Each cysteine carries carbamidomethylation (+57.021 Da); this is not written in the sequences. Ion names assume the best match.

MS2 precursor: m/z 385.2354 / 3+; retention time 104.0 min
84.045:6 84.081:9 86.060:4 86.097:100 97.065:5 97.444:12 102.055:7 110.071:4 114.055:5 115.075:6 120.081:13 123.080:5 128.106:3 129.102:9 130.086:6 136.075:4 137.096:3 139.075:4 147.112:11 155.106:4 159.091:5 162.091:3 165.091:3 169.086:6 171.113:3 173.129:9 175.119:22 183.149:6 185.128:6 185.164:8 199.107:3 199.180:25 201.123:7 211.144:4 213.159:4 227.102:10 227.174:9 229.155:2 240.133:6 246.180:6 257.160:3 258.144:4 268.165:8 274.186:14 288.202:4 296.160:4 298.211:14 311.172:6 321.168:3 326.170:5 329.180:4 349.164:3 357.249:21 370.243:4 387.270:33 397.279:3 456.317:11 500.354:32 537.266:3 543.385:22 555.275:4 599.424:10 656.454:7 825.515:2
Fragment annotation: 175.119 [y1 +R], 274.186 [y2 +V], 387.270 [y3 +L], 500.354 [y4 +L], 599.424 [y5 +V], 825.515 [y7 +PE], 171.113 [b2 +LG], 258.144 [b3 +S], 329.180 [b4 +A], 555.275 [b6 +PE], 257.160 [y2-NH3], 370.243 [y3-NH3], 240.133 [b3-H2O], 311.172 [b4-H2O], 537.266 [b6-H2O], 185.164 [internal-VL-CO], 199.107 [internal-PE-CO], 199.180 [internal-LL-CO], 213.159 [internal-VL], 227.102 [internal-PE], 227.174 [internal-LL], 326.170 [internal-PEV], 84.045 [E-H2O immonium], 86.097 [L/I immonium], 102.055 [E immonium]
Proposed sequence: LGSAPEVLLVR
Reliability: high, 99%
Backbone bonds with an ion: 8 of 10; Protein's organism: Mus musculus; Measured neutral mass: 1152.684 Da

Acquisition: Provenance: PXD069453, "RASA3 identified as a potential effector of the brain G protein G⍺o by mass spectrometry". In terms of species, the sample is from Mus musculus. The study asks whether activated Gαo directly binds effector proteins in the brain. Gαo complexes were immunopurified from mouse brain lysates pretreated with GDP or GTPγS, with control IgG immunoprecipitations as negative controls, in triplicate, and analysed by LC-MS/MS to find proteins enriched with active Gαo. For digestion, trypsin was used. Acquisition details: instrument Q Exactive Plus, fragmentation HCD.